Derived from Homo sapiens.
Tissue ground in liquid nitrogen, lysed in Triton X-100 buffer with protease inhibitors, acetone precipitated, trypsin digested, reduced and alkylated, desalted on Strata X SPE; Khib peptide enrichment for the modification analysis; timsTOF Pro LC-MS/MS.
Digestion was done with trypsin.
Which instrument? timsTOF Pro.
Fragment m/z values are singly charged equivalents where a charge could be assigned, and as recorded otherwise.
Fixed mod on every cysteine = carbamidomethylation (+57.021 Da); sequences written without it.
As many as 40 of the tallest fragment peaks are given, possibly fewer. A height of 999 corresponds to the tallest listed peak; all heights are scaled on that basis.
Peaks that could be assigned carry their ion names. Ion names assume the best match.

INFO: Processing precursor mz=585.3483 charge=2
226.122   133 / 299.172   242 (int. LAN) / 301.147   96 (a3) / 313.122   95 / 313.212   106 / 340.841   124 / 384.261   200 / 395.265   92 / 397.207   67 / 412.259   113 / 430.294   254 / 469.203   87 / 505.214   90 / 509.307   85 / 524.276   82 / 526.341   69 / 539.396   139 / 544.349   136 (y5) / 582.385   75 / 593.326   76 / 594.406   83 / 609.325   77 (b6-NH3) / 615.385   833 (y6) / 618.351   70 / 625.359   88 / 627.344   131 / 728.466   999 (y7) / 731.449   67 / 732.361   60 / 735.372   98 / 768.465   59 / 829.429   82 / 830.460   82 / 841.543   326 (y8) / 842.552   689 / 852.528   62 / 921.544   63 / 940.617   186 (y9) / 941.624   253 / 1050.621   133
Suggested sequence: DNVLLANLLGK - 0.99
Formula: C52H92N14O16 | Calculated mass: 1168.6816 Da | Explained intensity: 43% | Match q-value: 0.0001 | Source protein: Hemicentin-1 (HMCN1, Q96RW7) | Location: 4205-4215 | Measured neutral mass: 1168.682 Da | Stretches of unproven order: D1-N2, N7-K11